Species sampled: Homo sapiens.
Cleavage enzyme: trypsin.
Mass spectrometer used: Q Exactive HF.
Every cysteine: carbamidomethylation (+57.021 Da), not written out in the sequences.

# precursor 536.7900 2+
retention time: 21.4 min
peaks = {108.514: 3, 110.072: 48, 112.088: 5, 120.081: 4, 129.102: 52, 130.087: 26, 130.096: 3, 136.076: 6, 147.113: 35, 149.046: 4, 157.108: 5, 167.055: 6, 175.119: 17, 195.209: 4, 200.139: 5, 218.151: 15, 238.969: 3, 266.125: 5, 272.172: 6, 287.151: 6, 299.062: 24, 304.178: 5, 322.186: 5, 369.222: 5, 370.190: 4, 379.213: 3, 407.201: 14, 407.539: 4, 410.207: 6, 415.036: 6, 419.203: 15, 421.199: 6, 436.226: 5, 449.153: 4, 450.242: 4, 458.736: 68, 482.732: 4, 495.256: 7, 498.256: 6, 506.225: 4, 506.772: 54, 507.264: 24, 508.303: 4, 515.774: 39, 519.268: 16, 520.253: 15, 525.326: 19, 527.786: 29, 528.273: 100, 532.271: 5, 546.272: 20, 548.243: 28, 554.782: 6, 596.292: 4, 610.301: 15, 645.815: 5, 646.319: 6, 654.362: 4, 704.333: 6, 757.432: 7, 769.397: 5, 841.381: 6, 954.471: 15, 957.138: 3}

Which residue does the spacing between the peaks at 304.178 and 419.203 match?
The interval measures 115.025 and matches aspartate (D), residue mass 115.027.

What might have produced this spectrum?
FRDEPRPR (good)

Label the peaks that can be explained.
y1 +R (175.119); y2 +P (272.172); y4 +PR (525.326); y6 +DE (769.397); b2 +FR (304.178); b3 +D (419.203); b4 +E (548.243); y1-H2O (157.108); y4-NH3 (508.303); b2-NH3 (287.151); a4 (520.253); prec-H2O++ (527.786); prec-NH3++ (528.273); immonium R-NH3 (112.088); immonium F (120.081)

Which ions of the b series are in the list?
b2, b3 and b4.

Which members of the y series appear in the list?
y1, y2, y4 and y6.

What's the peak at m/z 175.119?
The peak at m/z 175.119 comes from y1, that is, the last residue (R), charge 1+.